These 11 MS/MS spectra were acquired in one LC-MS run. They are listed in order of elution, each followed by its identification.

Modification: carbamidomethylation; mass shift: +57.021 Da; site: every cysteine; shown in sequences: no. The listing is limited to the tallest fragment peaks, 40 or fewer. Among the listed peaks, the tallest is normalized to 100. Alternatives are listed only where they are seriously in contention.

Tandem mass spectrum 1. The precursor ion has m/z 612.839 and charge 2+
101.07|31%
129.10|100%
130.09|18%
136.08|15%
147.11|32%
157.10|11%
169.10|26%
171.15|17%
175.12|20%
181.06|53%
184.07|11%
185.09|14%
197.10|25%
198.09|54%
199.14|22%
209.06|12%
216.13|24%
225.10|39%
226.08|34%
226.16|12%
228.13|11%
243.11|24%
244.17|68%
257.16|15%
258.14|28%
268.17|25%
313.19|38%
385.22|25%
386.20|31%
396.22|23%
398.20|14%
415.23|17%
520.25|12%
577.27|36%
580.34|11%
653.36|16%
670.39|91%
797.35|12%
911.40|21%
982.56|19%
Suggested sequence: QNPSKPAVQQK
Est. probability: 90%
Chemical formula: C52H89N17O17; Monoisotopic mass: 1223.6622 Da; Bonds covered: 3 of 10
Annotation:
a1: 101.07
y1-H2O: 129.10
y1-NH3: 130.09
y1: 147.11
b2-H2O: 225.10
b2-NH3: 226.08
b2: 243.11
y2-H2O: 257.16
y2-NH3: 258.14
PAV internal: 268.17
PSK internal: 313.19
y3-H2O: 385.22
y3-NH3: 386.20
PAVQ internal: 396.22
PSKPAV internal: 580.34
y6-NH3: 653.36
y6: 670.39
y9: 982.56

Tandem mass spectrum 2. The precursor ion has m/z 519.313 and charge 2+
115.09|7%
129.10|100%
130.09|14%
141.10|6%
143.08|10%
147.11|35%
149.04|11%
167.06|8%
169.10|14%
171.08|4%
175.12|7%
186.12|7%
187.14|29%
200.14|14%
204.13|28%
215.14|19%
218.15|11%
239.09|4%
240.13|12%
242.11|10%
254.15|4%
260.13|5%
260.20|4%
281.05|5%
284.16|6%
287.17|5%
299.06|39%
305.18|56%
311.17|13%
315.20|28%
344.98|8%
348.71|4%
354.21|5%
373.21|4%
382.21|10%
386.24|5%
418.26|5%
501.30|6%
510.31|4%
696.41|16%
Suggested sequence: AAAKPAAAAPAK
Est. probability: 90%
Chemical formula: C46H80N14O13; Monoisotopic mass: 1036.6029 Da; Bonds covered: 7 of 11
Annotation:
a2: 115.09
y1-H2O: 129.10
y1-NH3: 130.09
b2: 143.08
y1: 147.11
a3: 186.12
y2-H2O: 200.14
y2: 218.15
PAA internal: 240.13
PAAA internal: 311.17
y3: 315.20
y8(2+): 348.71
PAAAA internal: 382.21
y4: 386.24
b6: 510.31
y8: 696.41

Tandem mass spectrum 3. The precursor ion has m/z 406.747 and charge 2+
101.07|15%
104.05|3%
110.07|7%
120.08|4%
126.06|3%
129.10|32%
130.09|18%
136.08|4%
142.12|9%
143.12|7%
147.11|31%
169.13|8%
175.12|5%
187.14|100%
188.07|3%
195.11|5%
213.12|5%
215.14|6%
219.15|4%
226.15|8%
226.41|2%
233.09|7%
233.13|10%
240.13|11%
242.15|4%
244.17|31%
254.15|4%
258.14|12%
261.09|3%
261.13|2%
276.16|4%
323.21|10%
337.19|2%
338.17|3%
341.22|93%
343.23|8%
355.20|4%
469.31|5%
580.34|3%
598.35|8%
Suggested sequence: TIEKPPK
Est. probability: 99%
Chemical formula: C37H65N9O11; Monoisotopic mass: 811.4804 Da; Bonds covered: 5 of 6
Annotation:
y1-H2O: 129.10
y1-NH3: 130.09
y1: 147.11
a2: 187.14
PP internal: 195.11
b2: 215.14
y2-H2O: 226.15
EK-H2O internal: 240.13
y2: 244.17
EK internal: 258.14
y3-H2O: 323.21
EKP-H2O internal: 337.19
y3: 341.22
EKP internal: 355.20
y4: 469.31
y5-H2O: 580.34
y5: 598.35

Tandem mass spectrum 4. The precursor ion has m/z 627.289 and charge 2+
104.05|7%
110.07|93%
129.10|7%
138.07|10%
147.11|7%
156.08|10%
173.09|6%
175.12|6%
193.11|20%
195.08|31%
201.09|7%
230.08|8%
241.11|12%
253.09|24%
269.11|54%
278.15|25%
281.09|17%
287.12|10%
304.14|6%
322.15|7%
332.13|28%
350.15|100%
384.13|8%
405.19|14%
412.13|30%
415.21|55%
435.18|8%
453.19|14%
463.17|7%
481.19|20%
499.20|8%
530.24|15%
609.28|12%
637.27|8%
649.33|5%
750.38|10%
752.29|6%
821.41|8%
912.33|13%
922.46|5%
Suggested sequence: EAMTATGNTTTR
Est. probability: 90%
Chemical formula: C48H84N16O21S; Monoisotopic mass: 1252.5718 Da; Bonds covered: 6 of 11
Annotation:
immonium M: 104.05
a2: 173.09
y1: 175.12
b2: 201.09
y6: 649.33
y7: 750.38
y8: 821.41
y9: 922.46

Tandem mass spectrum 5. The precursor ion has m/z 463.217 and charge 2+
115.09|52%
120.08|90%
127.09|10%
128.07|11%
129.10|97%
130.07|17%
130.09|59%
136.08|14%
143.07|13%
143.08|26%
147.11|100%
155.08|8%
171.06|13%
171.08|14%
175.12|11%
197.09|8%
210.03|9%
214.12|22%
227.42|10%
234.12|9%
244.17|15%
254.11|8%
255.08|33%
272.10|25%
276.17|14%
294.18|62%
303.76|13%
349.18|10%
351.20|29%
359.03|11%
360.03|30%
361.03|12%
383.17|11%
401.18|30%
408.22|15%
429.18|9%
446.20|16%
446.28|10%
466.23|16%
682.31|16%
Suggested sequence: AATSEDGFK
Est. probability: 99%
Chemical formula: C39H60N10O16; Monoisotopic mass: 924.4189 Da; Bonds covered: 6 of 8
Annotation:
a2: 115.09
immonium F: 120.08
y1-H2O: 129.10
y1-NH3: 130.09
b2: 143.08
y1: 147.11
y2-H2O: 276.17
y2: 294.18
y3: 351.20
y7-H2O(2+): 383.17
y4: 466.23
y6: 682.31

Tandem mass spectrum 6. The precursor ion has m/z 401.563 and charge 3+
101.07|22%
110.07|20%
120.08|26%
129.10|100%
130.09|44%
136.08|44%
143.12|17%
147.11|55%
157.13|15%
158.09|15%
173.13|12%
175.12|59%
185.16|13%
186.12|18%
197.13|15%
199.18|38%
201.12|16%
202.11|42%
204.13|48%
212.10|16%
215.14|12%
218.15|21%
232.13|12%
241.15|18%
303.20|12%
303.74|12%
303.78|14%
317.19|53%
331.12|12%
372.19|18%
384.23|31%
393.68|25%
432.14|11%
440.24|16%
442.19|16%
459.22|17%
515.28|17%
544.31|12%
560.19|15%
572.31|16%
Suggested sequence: KSDQLVQTVGK
Est. probability: 99%
Chemical formula: C51H91N15O18; Monoisotopic mass: 1201.6667 Da; Bonds covered: 5 of 10
Annotation:
immonium Q: 101.07
y1-H2O: 129.10
y1-NH3: 130.09
y1: 147.11
y2-H2O: 186.12
y2: 204.13
y3: 303.20
SDQ internal: 331.12
b4-NH3: 442.19
b4: 459.22
y5-NH3: 515.28
a5: 544.31
b5: 572.31

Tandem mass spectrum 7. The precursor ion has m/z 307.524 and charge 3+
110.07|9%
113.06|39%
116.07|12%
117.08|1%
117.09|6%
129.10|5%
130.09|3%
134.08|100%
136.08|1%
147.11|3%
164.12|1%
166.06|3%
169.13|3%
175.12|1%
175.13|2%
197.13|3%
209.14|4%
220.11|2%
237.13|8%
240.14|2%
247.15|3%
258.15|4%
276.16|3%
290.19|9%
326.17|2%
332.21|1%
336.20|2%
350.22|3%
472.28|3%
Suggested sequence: IVHVPVEK
Est. probability: 90%
Chemical formula: C43H73N11O11; Monoisotopic mass: 919.5491 Da; Bonds covered: 4 of 7
Annotation:
immonium H: 110.07
y1-H2O: 129.10
y1-NH3: 130.09
y1: 147.11
y2-H2O: 258.15
y2: 276.16
b3-H2O: 332.21
b3: 350.22
y4: 472.28

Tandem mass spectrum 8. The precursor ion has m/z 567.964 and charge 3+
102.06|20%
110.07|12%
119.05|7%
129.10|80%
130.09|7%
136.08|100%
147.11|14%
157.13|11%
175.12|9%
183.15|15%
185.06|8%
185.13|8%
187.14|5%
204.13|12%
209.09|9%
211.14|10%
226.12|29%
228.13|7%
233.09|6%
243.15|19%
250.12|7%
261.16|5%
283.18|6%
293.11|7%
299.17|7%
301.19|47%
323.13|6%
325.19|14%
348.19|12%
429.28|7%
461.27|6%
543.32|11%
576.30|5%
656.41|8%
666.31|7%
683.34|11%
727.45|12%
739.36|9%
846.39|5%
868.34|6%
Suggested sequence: DDKPINYEAINKPGK
Est. probability: 99%
Chemical formula: C75H120N20O25; Monoisotopic mass: 1700.8733 Da; Bonds covered: 9 of 14
Annotation:
immonium E: 102.06
y1-H2O: 129.10
y1-NH3: 130.09
immonium Y: 136.08
y1: 147.11
AI-CO internal: 157.13
PI-CO internal: 183.15
AI internal: 185.13
y2: 204.13
PI internal: 211.14
IN internal: 228.13
NK internal: 243.15
y3-H2O: 283.18
YE internal: 293.11
AIN internal: 299.17
y3: 301.19
PIN internal: 325.19
y4: 429.28
y5: 543.32
y6: 656.41
b6-NH3: 666.31
b6: 683.34
y7: 727.45
b7: 846.39

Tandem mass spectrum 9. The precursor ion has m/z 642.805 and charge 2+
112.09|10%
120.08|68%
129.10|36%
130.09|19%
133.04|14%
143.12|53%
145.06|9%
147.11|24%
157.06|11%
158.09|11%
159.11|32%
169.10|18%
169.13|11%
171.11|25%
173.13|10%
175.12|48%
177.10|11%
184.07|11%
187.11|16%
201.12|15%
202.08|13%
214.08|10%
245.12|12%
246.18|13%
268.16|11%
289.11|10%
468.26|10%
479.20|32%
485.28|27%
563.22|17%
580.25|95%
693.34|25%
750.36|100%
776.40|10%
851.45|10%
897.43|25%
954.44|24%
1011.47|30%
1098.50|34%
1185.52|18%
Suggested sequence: VSSGGFGITGCSR
Est. probability: 99%
Chemical formula: C52H85N17O19S; Monoisotopic mass: 1283.5928 Da; Bonds covered: 10 of 12
Annotation:
immonium R-NH3: 112.09
immonium F: 120.08
immonium C(cam): 133.04
GI-CO internal: 143.12
SG internal: 145.06
y1-NH3: 158.09
a2: 159.11
b2-H2O: 169.10
GI internal: 171.11
y1: 175.12
SGG-H2O internal: 184.07
b2: 187.11
SGG internal: 202.08
y2-NH3: 245.12
SSGG internal: 289.11
y4: 479.20
y5-NH3: 563.22
y5: 580.25
y6: 693.34
y7: 750.36
y8: 897.43
y9: 954.44
y10: 1011.47
y11: 1098.50
y12: 1185.52

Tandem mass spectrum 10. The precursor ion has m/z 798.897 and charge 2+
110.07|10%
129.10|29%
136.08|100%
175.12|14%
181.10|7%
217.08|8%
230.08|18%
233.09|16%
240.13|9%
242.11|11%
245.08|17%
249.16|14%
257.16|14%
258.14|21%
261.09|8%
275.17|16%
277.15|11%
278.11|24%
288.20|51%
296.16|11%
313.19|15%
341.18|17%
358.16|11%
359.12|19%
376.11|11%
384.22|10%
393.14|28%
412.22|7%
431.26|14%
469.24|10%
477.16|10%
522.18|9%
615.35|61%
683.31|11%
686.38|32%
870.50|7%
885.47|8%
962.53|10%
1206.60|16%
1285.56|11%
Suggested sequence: YNDEIYIAPSGVQK
Est. probability: 99%
Chemical formula: C72H109N17O24; Monoisotopic mass: 1595.7831 Da; Bonds covered: 8 of 13
Annotation:
y1-H2O: 129.10
immonium Y: 136.08
DE-CO internal: 217.08
ND internal: 230.08
PSG internal: 242.11
DE internal: 245.08
IY-CO internal: 249.16
y2-H2O: 257.16
y2-NH3: 258.14
b2-NH3: 261.09
y2: 275.17
IY internal: 277.15
b2: 278.11
PSGV internal: 341.18
DEI internal: 358.16
NDE internal: 359.12
b3-NH3: 376.11
b3: 393.14
y4: 431.26
PSGVQ internal: 469.24
b4: 522.18
y6: 615.35
y7: 686.38
y9: 962.53

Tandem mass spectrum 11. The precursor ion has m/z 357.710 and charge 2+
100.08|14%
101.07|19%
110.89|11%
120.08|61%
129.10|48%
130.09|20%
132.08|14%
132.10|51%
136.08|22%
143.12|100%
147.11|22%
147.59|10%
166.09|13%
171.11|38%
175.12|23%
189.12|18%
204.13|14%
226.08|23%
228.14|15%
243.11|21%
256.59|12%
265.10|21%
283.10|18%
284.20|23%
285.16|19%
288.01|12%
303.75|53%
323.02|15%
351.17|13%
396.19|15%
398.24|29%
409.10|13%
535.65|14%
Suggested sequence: IGINQGI
Est. probability: 95%
Chemical formula: C31H55N9O10; Monoisotopic mass: 713.4072 Da; Bonds covered: 5 of 6
Annotation:
immonium Q: 101.07
y1: 132.10
a2: 143.12
b2: 171.11
y2: 189.12
b3: 284.20
GIN internal: 285.16
b4: 398.24

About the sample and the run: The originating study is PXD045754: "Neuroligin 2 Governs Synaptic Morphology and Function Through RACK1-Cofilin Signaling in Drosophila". Material from Drosophila melanogaster was analysed. Recorded for this sample: extract: affinity pull-down. For digestion, trypsin was used. Instrument: Q Exactive; fragmentation: HCD.